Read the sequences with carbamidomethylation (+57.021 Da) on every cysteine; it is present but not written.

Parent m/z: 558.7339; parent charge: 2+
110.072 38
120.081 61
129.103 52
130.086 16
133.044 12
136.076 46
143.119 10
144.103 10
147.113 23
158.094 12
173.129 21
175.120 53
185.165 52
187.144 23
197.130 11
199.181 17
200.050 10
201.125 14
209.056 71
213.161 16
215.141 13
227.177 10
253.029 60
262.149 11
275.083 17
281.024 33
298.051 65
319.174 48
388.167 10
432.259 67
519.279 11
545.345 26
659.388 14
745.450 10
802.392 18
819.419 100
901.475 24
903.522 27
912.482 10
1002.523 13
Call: CDCNILGSR with a sodium ion in place of a proton (+21.982 Da) (unlocalised) (0.90)
Species: Homo sapiens
Assigned peaks: 133.044: a1, 158.094: y1-NH3, 175.120: y1, 262.149: y2, 298.051: b2, 319.174: y3, 388.167: internal-CNI, 432.259: y4, 545.345: y5, 659.388: y6, 802.392: y7-NH3, 819.419: y7

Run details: The sample derives from Homo sapiens. The study asks how the expression level of the dominant keratin 14 R125P mutation, which causes epidermolysis bullosa simplex, reshapes the adhesome and matrisome. Integrin adhesion complexes were isolated from isogenic human keratinocyte lines expressing defined ratios of wild-type and mutant K14 and quantified by label-free spectral-count proteomics. Conditions of this sample: material: integrin adhesion complexes from keratinocytes; time: 72 h culture; extract: DTBP-crosslinked integrin adhesion complex isolation, in-gel trypsin digestion. Protease used: trypsin. Recorded on Q Exactive HF.